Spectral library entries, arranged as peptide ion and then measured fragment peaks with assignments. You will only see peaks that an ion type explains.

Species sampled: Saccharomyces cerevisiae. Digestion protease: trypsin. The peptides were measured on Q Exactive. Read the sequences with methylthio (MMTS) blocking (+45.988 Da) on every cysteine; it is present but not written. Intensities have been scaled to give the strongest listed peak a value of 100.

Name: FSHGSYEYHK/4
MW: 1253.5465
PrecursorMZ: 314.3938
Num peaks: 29
102.055 15 immonium E
110.071 20 immonium H
120.081 100 immonium F
129.102 12 y1-H2O
130.086 7 y1-NH3
136.075 45 immonium Y
147.113 15 y1
167.092 2 int(HG-CO)
195.087 4 int(HG)
197.103 4 int(SH-CO)
224.122 4 y3++
225.098 14 int(SH)
266.160 6 y2-H2O
279.637 2 y4-H2O++
282.119 5 int(SHG)
284.171 8 y2
301.129 9 int(YH)
369.151 9 int(SHGS)
370.171 2 y5++
412.161 2 int(EYH-H2O)
430.169 4 int(EYH)
442.202 2 y7++
445.180 2 int(HGSY)
447.235 8 y3
486.208 2 b8++
558.267 7 y4-H2O
576.275 6 y4
661.262 2 b6-H2O
739.339 3 y5
Conf.: 99%

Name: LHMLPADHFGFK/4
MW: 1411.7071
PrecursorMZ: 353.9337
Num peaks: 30
104.053 13 immonium M
110.071 33 immonium H
120.081 47 immonium F
129.102 29 y1-H2O
130.086 29 y1-NH3
141.102 17 int(PA-CO)
147.113 33 y1
169.097 8 int(PA)
211.144 4 int(LP)
223.154 7 a2
225.097 2 int(DH-CO)
251.150 94 b2
253.092 9 int(DH)
284.123 7 int(PAD)
294.181 8 y2
318.169 4 y5++
324.130 9 int(ADH)
351.202 14 y3
364.178 12 b3-H2O
375.682 2 y6++
382.190 100 b3
411.197 8 y7++
457.181 3 int(DHFG)
459.726 8 y8++
495.274 8 b4
498.268 20 y4
625.268 3 int(PADHFG)
635.330 16 y5
750.355 13 y6
821.392 15 y7
Conf.: 99%

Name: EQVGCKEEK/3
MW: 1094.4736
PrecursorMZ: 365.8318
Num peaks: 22
84.045 87 immonium E-H2O
84.081 87 immonium K-NH3
101.071 19 immonium Q
102.055 18 a1
129.102 100 y1-H2O
130.086 30 y1-NH3
147.112 45 y1
240.097 47 b2-H2O
258.143 26 y2-H2O
258.636 4 y4-NH3++
267.148 4 y4++
276.154 16 y2
341.647 12 y5++
370.158 64 y6++
387.186 18 y3-H2O
405.197 13 y3
419.693 9 y7++
464.160 12 int(GCKE)
475.209 5 y8-NH3++
515.278 5 y4-H2O
533.292 21 y4
739.313 22 y6
Conf.: 99%